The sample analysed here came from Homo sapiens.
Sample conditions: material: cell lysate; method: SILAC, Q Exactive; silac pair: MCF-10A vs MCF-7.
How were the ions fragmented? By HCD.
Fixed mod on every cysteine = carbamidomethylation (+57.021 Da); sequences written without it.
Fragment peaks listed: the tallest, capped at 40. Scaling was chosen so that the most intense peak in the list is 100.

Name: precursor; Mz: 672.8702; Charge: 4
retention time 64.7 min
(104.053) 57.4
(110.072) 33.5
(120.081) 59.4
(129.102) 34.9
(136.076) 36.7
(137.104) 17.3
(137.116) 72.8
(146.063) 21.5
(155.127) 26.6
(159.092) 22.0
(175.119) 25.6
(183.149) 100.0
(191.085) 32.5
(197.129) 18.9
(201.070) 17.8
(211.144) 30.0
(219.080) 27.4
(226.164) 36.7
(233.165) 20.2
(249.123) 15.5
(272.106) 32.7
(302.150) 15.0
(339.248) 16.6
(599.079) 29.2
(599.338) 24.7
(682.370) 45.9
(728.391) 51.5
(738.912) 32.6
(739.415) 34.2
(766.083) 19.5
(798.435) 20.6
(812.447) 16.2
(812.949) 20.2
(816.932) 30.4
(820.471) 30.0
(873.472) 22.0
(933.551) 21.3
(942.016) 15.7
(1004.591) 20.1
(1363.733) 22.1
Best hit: (ac)-PPRGLKMAATFIGNSTAIQELFKR - 90%
Modified residues: acetylation on the N-terminus | Theoretical neutral mass: 2687.4581 Da | Backbone bonds with an ion: 8 of 23 | Organism: Homo sapiens | Observed mass: 2687.452 Da | Order not fixed by the main ion series: P1-R3, G4-T10, G13-T16, Q19-K23
Peak assignments:
104.053: imm M
120.081: imm F
175.119: y1
682.370: y12^2
738.912: y13^2
739.415: y13^2 iso1
766.083: y21^3
812.447: y14^2
812.949: y14^2 iso1
820.471: y6
933.551: y7
1004.591: y8
1363.733: y12